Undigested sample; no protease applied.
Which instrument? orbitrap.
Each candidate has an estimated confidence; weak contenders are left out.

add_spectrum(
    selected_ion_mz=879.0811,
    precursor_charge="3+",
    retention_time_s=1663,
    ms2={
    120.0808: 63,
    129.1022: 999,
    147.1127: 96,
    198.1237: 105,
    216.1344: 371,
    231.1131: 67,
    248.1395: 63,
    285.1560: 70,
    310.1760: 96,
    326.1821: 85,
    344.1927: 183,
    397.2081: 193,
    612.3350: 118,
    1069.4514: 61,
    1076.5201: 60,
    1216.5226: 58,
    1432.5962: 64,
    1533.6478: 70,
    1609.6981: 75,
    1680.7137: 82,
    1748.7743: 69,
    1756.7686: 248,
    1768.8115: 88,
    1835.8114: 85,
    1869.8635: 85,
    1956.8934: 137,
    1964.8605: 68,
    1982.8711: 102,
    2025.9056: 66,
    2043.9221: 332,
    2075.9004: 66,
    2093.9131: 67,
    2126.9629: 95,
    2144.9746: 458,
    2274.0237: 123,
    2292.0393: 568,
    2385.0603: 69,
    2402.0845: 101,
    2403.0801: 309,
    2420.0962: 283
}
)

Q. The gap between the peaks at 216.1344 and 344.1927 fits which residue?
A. The difference is 128.0583, which corresponds to glutamine (Q), residue mass 128.0586.

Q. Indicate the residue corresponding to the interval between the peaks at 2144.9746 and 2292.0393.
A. Here the gap is 147.0647, a match for phenylalanine (F) with its residue mass of 147.0684.

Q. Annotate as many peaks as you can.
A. 147.1127 [y1+ +K] | 310.1760 [y2+ +Y] | 397.2081 [y3+ +S] | 612.3350 [y5+ +SK] | 1076.5201 [y9+] | 1768.8115 [y15+] | 1869.8635 [y16+ +T] | 1956.8934 [y17+ +S] | 2043.9221 [y18+ +S] | 2144.9746 [y19+ +T] | 2292.0393 [y20+ +F] | 2420.0962 [y21+ +Q] | 216.1344 [b2+ +SK] | 344.1927 [b3+ +Q] | 129.1022 [y1-H2O+] | 2025.9056 [y18-H2O+] | 2126.9629 [y19-H2O+] | 2274.0237 [y20-H2O+] | 2402.0845 [y21-H2O+] | 2403.0801 [y21-NH3+] | 198.1237 [b2-H2O+] | 326.1821 [b3-H2O+] | 2093.9131 [b19-NH3+] | 120.0808 [imm(F)]

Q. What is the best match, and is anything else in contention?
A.
* SKQFTSSTSYNRGDSTFESKSYK: 0.99

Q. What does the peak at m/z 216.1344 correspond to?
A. Identity of m/z 216.1344: b2+ - the first 2 residues (SK), charge 1+.

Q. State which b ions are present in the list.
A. b2 and b3.

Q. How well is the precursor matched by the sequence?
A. Calculated m/z: 879.0805; error: +0.6 ppm.

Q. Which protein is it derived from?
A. Fibrinogen alpha chain (FGA, P02671), residues 580 to 602.